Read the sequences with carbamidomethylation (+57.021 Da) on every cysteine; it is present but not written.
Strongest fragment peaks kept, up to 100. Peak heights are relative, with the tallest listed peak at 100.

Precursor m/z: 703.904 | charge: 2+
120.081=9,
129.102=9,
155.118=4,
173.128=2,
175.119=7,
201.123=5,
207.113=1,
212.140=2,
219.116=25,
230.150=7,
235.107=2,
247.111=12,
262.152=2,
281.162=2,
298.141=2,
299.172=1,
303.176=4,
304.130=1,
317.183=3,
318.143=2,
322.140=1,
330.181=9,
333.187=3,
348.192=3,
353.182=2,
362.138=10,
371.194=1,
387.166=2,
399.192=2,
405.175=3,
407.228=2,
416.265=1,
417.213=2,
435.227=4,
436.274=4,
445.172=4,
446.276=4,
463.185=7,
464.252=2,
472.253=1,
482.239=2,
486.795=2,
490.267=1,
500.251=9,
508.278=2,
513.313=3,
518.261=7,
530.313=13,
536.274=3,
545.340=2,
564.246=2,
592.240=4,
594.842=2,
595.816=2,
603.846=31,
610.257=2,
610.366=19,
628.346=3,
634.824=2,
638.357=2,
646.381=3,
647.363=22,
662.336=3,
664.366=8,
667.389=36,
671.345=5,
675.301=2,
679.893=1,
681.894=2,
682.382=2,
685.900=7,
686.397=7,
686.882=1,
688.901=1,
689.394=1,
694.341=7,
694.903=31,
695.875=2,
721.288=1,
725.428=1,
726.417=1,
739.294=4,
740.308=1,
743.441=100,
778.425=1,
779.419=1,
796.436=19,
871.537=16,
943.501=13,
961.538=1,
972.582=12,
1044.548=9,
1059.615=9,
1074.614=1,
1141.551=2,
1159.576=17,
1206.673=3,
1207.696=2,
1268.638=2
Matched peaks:
- y1+ +R, 175.119
- y2+ +S, 262.152
- y3+ +A, 333.187
- y4+ +L, 446.276
- y5+ +V, 545.340
- y6+ +T, 646.381
- y7+ +P, 743.441
- y8+ +K, 871.537
- y8++, 436.274
- y9+ +T, 972.582
- y9++, 486.795
- y10+ +S, 1059.615
- y10++, 530.313
- y11+ +F, 1206.673
- y11++, 603.846
- y12++ +S, 647.363
- b2+ +LS, 201.123
- b3+ +F, 348.192
- b4+ +S, 435.227
- b5+ +T, 536.274
- b6+ +K, 664.366
- b9+ +PTV, 961.538
- b10+ +L, 1074.614
- y7-H2O+, 725.428
- y7-NH3+, 726.417
- y11-H2O++, 594.842
- y12-H2O++, 638.357
- b3-H2O+, 330.181
- b4-H2O+, 417.213
- b5-H2O+, 518.261
- a2+, 173.128
- a4+, 407.228
- a5+, 508.278
- prec-H2O++, 694.903
- int. SF-CO, 207.113
- int. TK-H2O, 212.140
- int. TK, 230.150
- int. SF, 235.107
- int. STK-H2O, 299.172
- int. SFS-H2O, 304.130
- int. STK, 317.183
- int. SFS, 322.140
- int. FSTK, 464.252
- immonium F, 120.081
Proposed sequence: LSFSTKPTVLASR
Estimated confidence: 0.99
Modifications: none
Order not shown by the fragments: none

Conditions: Sample conditions: run type: standard. The peptide ions were fragmented by HCD. Sample: chemically synthesised peptides.